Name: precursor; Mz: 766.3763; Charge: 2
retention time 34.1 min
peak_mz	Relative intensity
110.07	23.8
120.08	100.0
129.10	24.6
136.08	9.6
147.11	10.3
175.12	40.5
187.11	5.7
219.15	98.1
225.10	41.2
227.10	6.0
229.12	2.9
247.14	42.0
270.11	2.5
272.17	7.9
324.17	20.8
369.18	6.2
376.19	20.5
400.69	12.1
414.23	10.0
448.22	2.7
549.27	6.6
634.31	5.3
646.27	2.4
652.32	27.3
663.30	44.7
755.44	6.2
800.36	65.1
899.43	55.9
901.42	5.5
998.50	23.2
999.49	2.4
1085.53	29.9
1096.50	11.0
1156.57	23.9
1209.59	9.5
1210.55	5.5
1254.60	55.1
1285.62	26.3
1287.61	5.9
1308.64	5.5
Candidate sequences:
* FVEASVVHNTGSER, probability 0.99
Modifications: none; Elemental formula: C65H102N20O23; Calculated monoisotopic mass: 1530.7427 Da; Precursor error: -3.0 ppm; Intensity explained: 70%; Bond coverage: 10 of 13; Protein match: MACPF domain-containing protein At4g24290 (At4g24290, Q9STW5); Protein positions: 216-229; Organism: Arabidopsis thaliana; Observed mass: 1530.738 Da
Peak annotations:
m/z 110.07: imm(H)
m/z 120.08: imm(F)
m/z 175.12: y1
m/z 187.11: internal SV
m/z 219.15: a2
m/z 229.12: internal VE
m/z 247.14: b2
m/z 376.19: b3
m/z 400.69: y7++
m/z 448.22: y4
m/z 549.27: y5
m/z 634.31: y12-H2O++
m/z 646.27: y6-NH3
m/z 663.30: y6
m/z 800.36: y7
m/z 899.43: y8
m/z 998.50: y9
m/z 1085.53: y10
m/z 1156.57: y11
m/z 1285.62: y12

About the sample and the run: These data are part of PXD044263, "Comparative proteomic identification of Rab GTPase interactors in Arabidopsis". Sample source (organism): Arabidopsis thaliana. The sample: strain: Col-0; material: roots; treatment: naphthyl acetic acid; dose: 5 µM; time: 3 days after treatment (17 days growth); medium: 0.3x Murashige and Skoog, 1% sucrose, liquid; extract: anti-GFP co-immunoprecipitation of crosslinked microsomes. Proteolytic enzyme: trypsin. MS instrument: Q Exactive.